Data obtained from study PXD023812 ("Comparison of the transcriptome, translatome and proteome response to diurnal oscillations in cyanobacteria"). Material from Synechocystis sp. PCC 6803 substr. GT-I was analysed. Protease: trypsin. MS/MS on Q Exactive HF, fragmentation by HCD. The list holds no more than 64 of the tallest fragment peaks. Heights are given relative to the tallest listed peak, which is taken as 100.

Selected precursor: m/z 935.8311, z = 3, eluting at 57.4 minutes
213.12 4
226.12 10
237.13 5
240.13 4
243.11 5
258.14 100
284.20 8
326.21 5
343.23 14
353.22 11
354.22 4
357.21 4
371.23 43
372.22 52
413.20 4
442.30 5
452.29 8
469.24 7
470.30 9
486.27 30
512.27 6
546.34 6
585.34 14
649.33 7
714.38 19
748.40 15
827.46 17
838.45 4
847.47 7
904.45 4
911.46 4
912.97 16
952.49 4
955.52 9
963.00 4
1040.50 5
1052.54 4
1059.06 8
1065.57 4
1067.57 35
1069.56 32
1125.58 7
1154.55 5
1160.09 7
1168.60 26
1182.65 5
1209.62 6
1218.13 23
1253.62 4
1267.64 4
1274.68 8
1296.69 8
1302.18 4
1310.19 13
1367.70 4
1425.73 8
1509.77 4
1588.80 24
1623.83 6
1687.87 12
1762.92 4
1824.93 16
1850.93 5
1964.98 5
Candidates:
1) SVALVSDPLVHVYENINQLEVNPQK (firm)
PTMs: none; Chemical formula: C125H201N33O40; Monoisotopic mass: 2804.4709 Da; Error: +0.2 ppm; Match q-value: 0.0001; Source protein: General secretion pathway protein E (gspE, Q55799); Measured neutral mass: 2804.471 Da; Order taken from the database: S1-V2, S6-D7, P8-V10, P23-K25
Assignments: y3 (372.22) | y4 (486.27) | y5 (585.34) | y6 (714.38) | y7 (827.46) | y8 (955.52) | y9 (1069.56) | y10 (1182.65) | y11 (1296.69) | y12 (1425.73) | y13 (1588.80) | y14 (1687.87) | y15 (1824.93) | y15^2 (912.97) | y18^2 (1067.57) | y20^2 (1168.60) | y21^2 (1218.13) | y22^2 (1274.68) | y23^2 (1310.19) | b3 (258.14) | b4 (371.23) | b5 (470.30) | b15 (1623.83) | y3-H2O (354.22) | y4-NH3 (469.24) | y9-NH3 (1052.54) | y15-NH3^2 (904.45) | y18-NH3^2 (1059.06) | y20-NH3^2 (1160.09) | y21-NH3^2 (1209.62) | b3-H2O (240.13) | b4-H2O (353.22) | b5-H2O (452.29) | a4 (343.23) | a5 (442.30) | int(PQ) (226.12) | int(VH) (237.13) | int(NQ) (243.11) | int(VAL) (284.20) | int(SDPL) (413.20) | int(PLVHV) (546.34)